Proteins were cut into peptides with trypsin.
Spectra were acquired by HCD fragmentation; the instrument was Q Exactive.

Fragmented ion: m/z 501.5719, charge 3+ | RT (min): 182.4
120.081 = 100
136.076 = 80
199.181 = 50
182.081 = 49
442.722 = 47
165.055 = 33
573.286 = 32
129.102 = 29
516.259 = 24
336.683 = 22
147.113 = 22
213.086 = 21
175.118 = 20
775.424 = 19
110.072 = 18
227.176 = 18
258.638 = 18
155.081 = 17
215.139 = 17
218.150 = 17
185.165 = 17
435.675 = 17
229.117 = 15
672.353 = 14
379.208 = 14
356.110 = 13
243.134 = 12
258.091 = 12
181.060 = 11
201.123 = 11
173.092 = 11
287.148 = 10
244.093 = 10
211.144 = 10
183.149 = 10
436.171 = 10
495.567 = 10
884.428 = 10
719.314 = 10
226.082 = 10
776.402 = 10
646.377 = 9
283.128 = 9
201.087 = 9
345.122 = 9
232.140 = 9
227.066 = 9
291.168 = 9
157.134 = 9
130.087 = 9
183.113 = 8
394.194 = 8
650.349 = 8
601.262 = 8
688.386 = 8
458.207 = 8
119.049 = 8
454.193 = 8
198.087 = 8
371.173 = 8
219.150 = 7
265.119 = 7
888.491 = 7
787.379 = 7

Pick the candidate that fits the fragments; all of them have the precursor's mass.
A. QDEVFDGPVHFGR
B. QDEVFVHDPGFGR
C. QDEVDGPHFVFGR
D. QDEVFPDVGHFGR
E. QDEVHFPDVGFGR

Choice D (QDEVFPDVGHFGR). Tally of matched b and y ions: 8 for A, 7 for B, 5 for C, 14 for D and 5 for E.

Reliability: 0.99
Interpreted peaks:
120.081 → F immonium
442.722 → y8++
573.286 → y5+
516.259 → y4+
336.683 → y6++
175.118 → y1+
110.072 → H immonium
258.638 → y4++
672.353 → y6+
379.208 → y3+
356.110 → b3-NH3+
287.148 → y5++
244.093 → b2+
495.567 → prec-H2O+++
884.428 → y8+
226.082 → b2-H2O+
232.140 → y2+
227.066 → b2-NH3+
394.194 → y7++
601.262 → b5-H2O+
454.193 → b4-H2O+
787.379 → y7+